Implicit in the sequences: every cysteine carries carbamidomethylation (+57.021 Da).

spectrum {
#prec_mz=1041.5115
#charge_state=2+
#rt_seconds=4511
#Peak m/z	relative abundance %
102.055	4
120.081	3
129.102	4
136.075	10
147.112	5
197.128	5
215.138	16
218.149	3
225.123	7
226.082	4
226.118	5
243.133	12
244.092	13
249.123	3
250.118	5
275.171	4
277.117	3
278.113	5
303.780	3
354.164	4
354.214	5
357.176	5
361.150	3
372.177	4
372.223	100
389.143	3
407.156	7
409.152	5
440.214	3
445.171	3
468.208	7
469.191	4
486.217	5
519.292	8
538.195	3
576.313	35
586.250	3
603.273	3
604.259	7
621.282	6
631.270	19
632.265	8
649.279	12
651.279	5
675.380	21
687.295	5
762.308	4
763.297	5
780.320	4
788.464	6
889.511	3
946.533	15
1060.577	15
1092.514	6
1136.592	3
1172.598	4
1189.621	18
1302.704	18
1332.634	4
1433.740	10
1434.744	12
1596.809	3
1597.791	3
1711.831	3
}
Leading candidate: ELENYMLENGTIVGFPGAK, probability 0.99
Cleavages seen: 17 of 18; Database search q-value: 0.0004; From protein: Glutamate dehydrogenase (LOC116298534, A0A6P8ICS6); Neutral mass: 2081.008 Da; Order not shown by the fragments: E1-L2
Explained peaks: y1 (147.112), y2 (218.149), y3 (275.171), y4 (372.223), y5 (519.292), y6 (576.313), y7 (675.380), y8 (788.464), y9 (889.511), y10 (946.533), y11 (1060.577), y12 (1189.621), y13 (1302.704), y14 (1433.740), y15 (1596.809), b2 (243.133), b3 (372.177), b4 (486.217), b5 (649.279), b6 (780.320), y1-H2O (129.102), y4-H2O (354.214), y12-NH3 (1172.598), b2-H2O (225.123), b3-H2O (354.164), b4-H2O (468.208), b4-NH3 (469.191), b5-H2O (631.270), b6-H2O (762.308), b6-NH3 (763.297), a1 (102.055), a2 (215.138), a5 (621.282), internal-EN-H2O (226.082), internal-PGA (226.118), internal-EN (244.092), internal-NY-CO (250.118), internal-NY (278.113), internal-LEN (357.176), internal-ENY-H2O (389.143), internal-ENY (407.156), internal-NYM (409.152), internal-ENYM (538.195), F immonium (120.081), Y immonium (136.075), y14 13C (1434.744)

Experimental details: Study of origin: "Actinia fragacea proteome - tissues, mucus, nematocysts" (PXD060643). Sample from Actinia fragacea. Sample conditions: material: nematocysts; extract: SDT buffer protein extract, trypsin digest. Protease: trypsin. The spectra were recorded on Q Exactive HF.